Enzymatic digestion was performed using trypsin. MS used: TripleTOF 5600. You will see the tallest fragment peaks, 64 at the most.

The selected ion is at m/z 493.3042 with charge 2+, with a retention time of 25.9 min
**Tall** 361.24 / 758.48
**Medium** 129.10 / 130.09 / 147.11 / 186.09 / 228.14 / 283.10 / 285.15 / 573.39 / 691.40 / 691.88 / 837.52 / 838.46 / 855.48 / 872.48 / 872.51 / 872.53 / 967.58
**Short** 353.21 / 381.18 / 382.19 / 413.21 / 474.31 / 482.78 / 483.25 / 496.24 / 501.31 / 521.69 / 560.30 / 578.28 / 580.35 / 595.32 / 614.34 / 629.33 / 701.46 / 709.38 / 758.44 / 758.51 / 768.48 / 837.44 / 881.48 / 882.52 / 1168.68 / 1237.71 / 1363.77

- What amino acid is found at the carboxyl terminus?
  K = lysine.

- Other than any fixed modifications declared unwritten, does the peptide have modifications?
  No reportable modification.

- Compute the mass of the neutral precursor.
  The neutral mass is 984.594 Da, from (m/z − 1.00728) × 2.

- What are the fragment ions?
  129.10 → y_1-H2O
130.09 → y_1-NH3
228.14 → b_2
285.15 → b_3
361.24 → y_3
413.21 → b_4
573.39 → y_5
701.46 → y_6
709.38 → b_7-NH3
758.48 → y_7
855.48 → y_8-NH3
872.53 → y_8

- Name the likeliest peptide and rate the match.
  1. INGQVITIK [almost certain]

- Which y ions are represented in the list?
  y3, y5, y6, y7 and y8.

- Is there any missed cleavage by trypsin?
  No.

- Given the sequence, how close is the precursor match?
  Calculated m/z: 493.3057; error: -3.0 ppm.

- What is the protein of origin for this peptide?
  Large ribosomal subunit protein uL6 (rplF, P0AG57, Escherichia coli), residues 19 to 27.